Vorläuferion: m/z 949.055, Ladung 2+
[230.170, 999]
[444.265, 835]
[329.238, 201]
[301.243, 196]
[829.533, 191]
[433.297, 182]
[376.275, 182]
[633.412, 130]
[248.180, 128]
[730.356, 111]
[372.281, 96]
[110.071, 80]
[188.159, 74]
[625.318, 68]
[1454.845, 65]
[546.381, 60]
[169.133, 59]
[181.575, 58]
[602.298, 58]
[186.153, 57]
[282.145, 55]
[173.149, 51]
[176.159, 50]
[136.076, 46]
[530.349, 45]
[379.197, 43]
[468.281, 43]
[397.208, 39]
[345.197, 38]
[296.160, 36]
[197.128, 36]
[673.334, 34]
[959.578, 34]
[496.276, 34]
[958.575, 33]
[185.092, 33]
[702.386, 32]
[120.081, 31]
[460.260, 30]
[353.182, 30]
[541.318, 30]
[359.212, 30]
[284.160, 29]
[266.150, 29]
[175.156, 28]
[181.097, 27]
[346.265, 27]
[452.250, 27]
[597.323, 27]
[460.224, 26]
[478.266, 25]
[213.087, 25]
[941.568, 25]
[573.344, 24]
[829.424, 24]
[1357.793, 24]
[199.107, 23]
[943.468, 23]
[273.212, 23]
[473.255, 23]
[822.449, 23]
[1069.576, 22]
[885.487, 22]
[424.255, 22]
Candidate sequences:
1. (+229.16)-VDPPTTVEPVSLGK(+229.16) - 99%
Mods: a TMT 6/10/11-plex tag on the N-terminus and a TMT 6/10/11-plex tag on K14
Chemical formula: C80[13C]8H147N17[15N]2O26
Monoisotopic mass: 1896.0974 Da
Cleavages seen: 9 of 13
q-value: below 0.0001
Observed mass: 1896.095 Da
Matched peaks: 376.275 -> y1; 433.297 -> y2; 546.381 -> y3; 633.412 -> y4; 829.533 -> y6; 958.575 -> y7; 329.238 -> b1; 444.265 -> b2; 541.318 -> b3; 822.449 -> b6-H2O; 301.243 -> a1; 169.133 -> int. PV-CO; 181.097 -> int. PT-H2O; 185.092 -> int. DP-CO; 197.128 -> int. PV; 199.107 -> int. PT; 213.087 -> int. DP; 266.150 -> int. PVS-H2O; 284.160 -> int. PVS; 296.160 -> int. PPT; 397.208 -> int. PPTT; 496.276 -> int. PPTTV; 625.318 -> int. PPTTVE; 230.170 -> whole tag; 959.578 -> y7 iso1

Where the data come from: In terms of species, the sample is from Mus musculus. Recorded for this sample: strain: C57BL/6J background; material: hippocampus; time: postnatal day 20; extract: total proteome (phospho-enrichment flow-through), high-pH reversed-phase fraction; tmt mix: 5 control and 5 Ndr1/2 double knockout hippocampi; fraction: high-pH fraction 4. Protease used: trypsin. The mass spectrometer used was Orbitrap Eclipse, with HCD as the fragmentation method.